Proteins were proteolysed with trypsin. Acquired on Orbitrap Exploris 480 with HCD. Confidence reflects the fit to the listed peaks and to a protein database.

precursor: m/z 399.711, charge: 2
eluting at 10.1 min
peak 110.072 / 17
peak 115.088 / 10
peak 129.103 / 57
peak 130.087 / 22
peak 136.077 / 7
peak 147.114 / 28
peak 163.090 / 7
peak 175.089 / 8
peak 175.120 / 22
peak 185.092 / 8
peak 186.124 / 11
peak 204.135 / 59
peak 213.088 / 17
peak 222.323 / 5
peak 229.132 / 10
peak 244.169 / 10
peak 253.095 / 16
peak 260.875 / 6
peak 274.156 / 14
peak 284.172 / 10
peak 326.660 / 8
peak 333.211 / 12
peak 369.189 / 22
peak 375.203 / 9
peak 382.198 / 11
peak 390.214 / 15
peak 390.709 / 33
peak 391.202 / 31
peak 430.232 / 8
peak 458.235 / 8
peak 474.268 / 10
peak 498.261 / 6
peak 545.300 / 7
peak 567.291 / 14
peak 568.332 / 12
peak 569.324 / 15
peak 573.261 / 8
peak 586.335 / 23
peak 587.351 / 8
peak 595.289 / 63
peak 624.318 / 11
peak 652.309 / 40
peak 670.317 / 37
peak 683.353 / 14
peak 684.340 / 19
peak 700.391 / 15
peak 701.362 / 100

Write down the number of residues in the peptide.
Its length is 7 residues.

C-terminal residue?
K = lysine.

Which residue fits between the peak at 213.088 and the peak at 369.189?
Here the gap is 156.101, a match for arginine (R) with its residue mass of 156.101.

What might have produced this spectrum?
PDRPEGK
Estimated confidence: 0.95

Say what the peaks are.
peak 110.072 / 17 ?
peak 115.088 / 10 ?
peak 129.103 / 57 y1-H2O
peak 130.087 / 22 y1-NH3
peak 136.077 / 7 ?
peak 147.114 / 28 y1
peak 163.090 / 7 ?
peak 175.089 / 8 ?
peak 175.120 / 22 ?
peak 185.092 / 8 a2
peak 186.124 / 11 y2-H2O
peak 204.135 / 59 y2
peak 213.088 / 17 b2
peak 222.323 / 5 ?
peak 229.132 / 10 ?
peak 244.169 / 10 ?
peak 253.095 / 16 ?
peak 260.875 / 6 ?
peak 274.156 / 14 ?
peak 284.172 / 10 ?
peak 326.660 / 8 b6^2
peak 333.211 / 12 ?
peak 369.189 / 22 b3
peak 375.203 / 9 ?
peak 382.198 / 11 ?
peak 390.214 / 15 ?
peak 390.709 / 33 precursor-H2O^2
peak 391.202 / 31 precursor-NH3^2
peak 430.232 / 8 y4
peak 458.235 / 8 ?
peak 474.268 / 10 ?
peak 498.261 / 6 ?
peak 545.300 / 7 ?
peak 567.291 / 14 a5
peak 568.332 / 12 ?
peak 569.324 / 15 ?
peak 573.261 / 8 ?
peak 586.335 / 23 y5
peak 587.351 / 8 ?
peak 595.289 / 63 b5
peak 624.318 / 11 a6
peak 652.309 / 40 b6
peak 670.317 / 37 ?
peak 683.353 / 14 y6-H2O
peak 684.340 / 19 y6-NH3
peak 700.391 / 15 ?
peak 701.362 / 100 y6